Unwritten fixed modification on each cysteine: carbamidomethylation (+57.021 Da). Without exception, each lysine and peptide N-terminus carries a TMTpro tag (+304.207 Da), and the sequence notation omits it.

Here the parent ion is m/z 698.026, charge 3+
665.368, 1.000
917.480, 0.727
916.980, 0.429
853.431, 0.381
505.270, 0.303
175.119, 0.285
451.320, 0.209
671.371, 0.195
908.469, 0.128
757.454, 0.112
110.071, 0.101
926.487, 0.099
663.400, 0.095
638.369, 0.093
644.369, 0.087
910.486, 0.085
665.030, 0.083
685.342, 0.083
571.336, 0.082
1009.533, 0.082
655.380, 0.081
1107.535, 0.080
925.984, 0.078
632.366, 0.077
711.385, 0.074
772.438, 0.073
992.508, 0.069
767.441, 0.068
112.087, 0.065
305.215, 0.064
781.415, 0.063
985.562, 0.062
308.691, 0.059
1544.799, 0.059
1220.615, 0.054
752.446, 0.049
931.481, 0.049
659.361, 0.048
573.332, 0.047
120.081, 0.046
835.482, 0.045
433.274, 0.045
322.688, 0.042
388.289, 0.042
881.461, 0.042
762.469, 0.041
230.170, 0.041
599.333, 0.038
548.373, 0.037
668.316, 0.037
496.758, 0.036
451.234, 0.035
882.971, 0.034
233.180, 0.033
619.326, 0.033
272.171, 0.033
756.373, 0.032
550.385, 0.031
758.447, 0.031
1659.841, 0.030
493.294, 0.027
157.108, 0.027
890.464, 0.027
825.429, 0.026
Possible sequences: {"QAS(ph)ALIDRPAPHFER": 0.99}
Mods: phosphorylation on S3
Monoisotopic mass: 2091.0587 Da
Share of listed intensity explained: 54%
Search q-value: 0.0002
Protein match: Protein 4.1 (EPB41, P11171)
Location: 519-533
Protein's organism: Homo sapiens
Neutral mass: 2091.056 Da
Residues whose order the peaks leave open: A2-S3, A4-L5, I6-D7, P11-H12, F13-E14
Peak assignments:
665.368, 1.000 "precursor-H3PO4+++"
917.480, 0.727 "unknown"
916.980, 0.429 "unknown"
853.431, 0.381 "y7+"
505.270, 0.303 "y8++"
175.119, 0.285 "y1+"
451.320, 0.209 "unknown"
671.371, 0.195 "unknown"
908.469, 0.128 "unknown"
757.454, 0.112 "b5-H3PO4+"
110.071, 0.101 "imm. H"
926.487, 0.099 "unknown"
663.400, 0.095 "unknown"
638.369, 0.093 "unknown"
644.369, 0.087 "b4-H3PO4+"
910.486, 0.085 "b14-H3PO4++"
665.030, 0.083 "unknown"
685.342, 0.083 "y5+"
571.336, 0.082 "b8-H3PO4++"
1009.533, 0.082 "y8+"
655.380, 0.081 "b10-H3PO4++"
1107.535, 0.080 "y9-NH3+"
925.984, 0.078 "unknown"
632.366, 0.077 "unknown"
711.385, 0.074 "y12++"
772.438, 0.073 "b12-H3PO4++"
992.508, 0.069 "y8-NH3+"
767.441, 0.068 "unknown"
112.087, 0.065 "imm. R-NH3"
305.215, 0.064 "whole tag"
781.415, 0.063 "y14-H3PO4++"
985.562, 0.062 "b7-H3PO4+"
308.691, 0.059 "unknown"
1544.799, 0.059 "unknown"
1220.615, 0.054 "y10-NH3+"
752.446, 0.049 "unknown"
931.481, 0.049 "unknown"
659.361, 0.048 "unknown"
573.332, 0.047 "b3-H3PO4+"
120.081, 0.046 "imm. F"
835.482, 0.045 "unknown"
433.274, 0.045 "b1+"
322.688, 0.042 "unknown"
388.289, 0.042 "unknown"
881.461, 0.042 "unknown"
762.469, 0.041 "unknown"
230.170, 0.041 "unknown"
599.333, 0.038 "unknown"
548.373, 0.037 "unknown"
668.316, 0.037 "y5-NH3+"
496.758, 0.036 "y8-NH3++"
451.234, 0.035 "y3+"
882.971, 0.034 "unknown"
233.180, 0.033 "unknown"
619.326, 0.033 "y10++"
272.171, 0.033 "unknown"
756.373, 0.032 "y6+"
550.385, 0.031 "unknown"
758.447, 0.031 "unknown"
1659.841, 0.030 "unknown"
493.294, 0.027 "unknown"
157.108, 0.027 "y1-H2O+"
890.464, 0.027 "unknown"
825.429, 0.026 "unknown"

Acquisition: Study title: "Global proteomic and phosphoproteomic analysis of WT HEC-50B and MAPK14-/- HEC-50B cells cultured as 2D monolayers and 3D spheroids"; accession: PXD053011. Sample organism: Homo sapiens. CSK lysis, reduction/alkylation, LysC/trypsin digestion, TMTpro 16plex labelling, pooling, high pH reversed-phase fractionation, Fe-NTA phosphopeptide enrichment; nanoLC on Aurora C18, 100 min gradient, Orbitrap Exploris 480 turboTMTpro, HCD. The proteins had been digested by trypsin. Acquisition details: instrument Orbitrap Exploris 480, fragmentation HCD.